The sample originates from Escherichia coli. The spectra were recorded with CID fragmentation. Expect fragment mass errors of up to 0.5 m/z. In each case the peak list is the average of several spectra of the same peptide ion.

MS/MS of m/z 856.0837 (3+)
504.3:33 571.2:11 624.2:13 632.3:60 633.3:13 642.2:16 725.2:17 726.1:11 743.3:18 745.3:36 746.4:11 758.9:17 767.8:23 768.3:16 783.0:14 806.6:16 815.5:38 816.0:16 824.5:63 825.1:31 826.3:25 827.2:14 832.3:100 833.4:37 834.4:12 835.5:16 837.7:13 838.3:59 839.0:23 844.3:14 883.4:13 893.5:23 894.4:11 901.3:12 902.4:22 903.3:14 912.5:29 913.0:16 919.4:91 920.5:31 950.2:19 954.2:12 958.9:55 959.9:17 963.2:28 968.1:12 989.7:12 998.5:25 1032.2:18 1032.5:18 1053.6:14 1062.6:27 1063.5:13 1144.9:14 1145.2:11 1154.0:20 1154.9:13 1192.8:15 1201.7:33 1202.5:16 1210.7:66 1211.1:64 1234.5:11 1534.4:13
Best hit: ELTVQATTGTNSESDLSSIQDEIK (0.99)
PTMs: none
Calculated mass: 2565.2294 Da
Explained intensity: 62%
Backbone bonds with an ion: 14 of 23
Order not fixed by the main ion series: E1-V4, G9-T10, N11-E13, S14-D15, D21-I23
Identified fragments: y4 504.3; b5 571.2; b6-18 624.2; y5 632.3; y5+i 633.3; b6 642.2; b7 743.3; y6 745.3; y6+i 746.4; b15-18^2 758.9; b15^2 767.8; y14^2 783.0; b16-18^2 815.5; b16^2 824.5; y7 832.3; b8 844.3; b9-18 883.4; y8-17 or b18-18^2 902.4; y17^2 912.5; y8 919.4; y8+i 920.5; b19-18^2 958.9; y18^2 963.2; b19^2 968.1; y19^2 998.5; b20^2 1032.2; y9 1032.5; y20-18^2 1053.6; y20^2 1062.6; b22-18^2 1145.2; b23-18^2 1201.7; b23^2 1210.7; y11 1234.5